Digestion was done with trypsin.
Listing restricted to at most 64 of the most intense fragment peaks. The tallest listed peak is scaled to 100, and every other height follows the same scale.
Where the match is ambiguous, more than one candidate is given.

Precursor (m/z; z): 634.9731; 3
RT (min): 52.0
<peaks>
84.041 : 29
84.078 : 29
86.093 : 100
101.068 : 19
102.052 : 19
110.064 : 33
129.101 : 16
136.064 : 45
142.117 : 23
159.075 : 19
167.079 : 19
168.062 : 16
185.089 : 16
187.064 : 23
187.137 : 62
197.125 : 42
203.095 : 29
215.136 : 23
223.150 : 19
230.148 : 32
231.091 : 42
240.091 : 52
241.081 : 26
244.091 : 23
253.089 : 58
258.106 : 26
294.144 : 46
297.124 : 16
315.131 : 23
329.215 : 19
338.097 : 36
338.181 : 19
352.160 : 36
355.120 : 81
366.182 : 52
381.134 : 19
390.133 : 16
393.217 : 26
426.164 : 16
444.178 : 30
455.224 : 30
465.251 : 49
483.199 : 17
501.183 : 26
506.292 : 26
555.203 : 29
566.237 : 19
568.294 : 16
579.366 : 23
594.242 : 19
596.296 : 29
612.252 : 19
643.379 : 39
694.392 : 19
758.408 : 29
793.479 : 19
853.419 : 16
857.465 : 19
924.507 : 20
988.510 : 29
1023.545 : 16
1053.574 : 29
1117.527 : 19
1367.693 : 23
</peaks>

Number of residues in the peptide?
Length: 16 residues.

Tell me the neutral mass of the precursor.
It comes to 1901.897 Da, via (m/z − 1.00728) × 3.

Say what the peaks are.
294.144 is y2; 393.217 is y3; 506.292 is y4; 643.379 is y5; 758.408 is y6; 857.465 is y7; 988.510 is y8; 1117.527 is y9; 215.136 is b2; 129.101 is y1-H2O; 230.148 is y2-CH4SO; 329.215 is y3-CH4SO; 579.366 is y5-CH4SO; 694.392 is y6-CH4SO; 924.507 is y8-CH4SO; 197.125 is b2-H2O; 455.224 is b4-NH3; 86.093 is a1; 315.131 is int QDA; 352.160 is int VDH; 366.182 is int DHL; 444.178 is int EQDA; 465.251 is int VDHL; 483.199 is int MVDH; 84.078 is Imm-K-NH3; 101.068 is Imm-Q; 102.052 is Imm-E

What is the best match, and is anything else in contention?
1. ITEQDAQEMVDHLVM(ox)K - 0.99